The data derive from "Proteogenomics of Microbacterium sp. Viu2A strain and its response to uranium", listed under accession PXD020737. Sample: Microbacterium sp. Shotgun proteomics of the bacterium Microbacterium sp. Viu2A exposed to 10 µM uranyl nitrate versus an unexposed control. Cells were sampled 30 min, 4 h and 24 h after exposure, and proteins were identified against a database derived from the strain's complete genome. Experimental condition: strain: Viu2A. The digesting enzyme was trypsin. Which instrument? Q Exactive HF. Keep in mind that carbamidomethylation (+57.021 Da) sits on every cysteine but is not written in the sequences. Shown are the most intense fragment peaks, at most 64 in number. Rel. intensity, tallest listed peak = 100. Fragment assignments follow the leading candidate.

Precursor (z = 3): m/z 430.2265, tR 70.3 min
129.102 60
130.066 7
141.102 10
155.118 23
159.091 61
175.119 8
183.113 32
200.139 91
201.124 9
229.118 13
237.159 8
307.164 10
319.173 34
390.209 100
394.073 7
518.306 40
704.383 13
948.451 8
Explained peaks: 175.119: y1 +R | 319.173: y3 +SG | 390.209: y4 +A | 518.306: y5 +K | 704.383: y6 +W | 948.451: y8 +DE | 200.139: a2 | 201.124: internal-LD-CO | 229.118: internal-LD | 159.091: W immonium
ID: NLLDEWKASGR (0.50) / DLLDQWKASGR (0.40)
More than one sequence is compatible with the scan.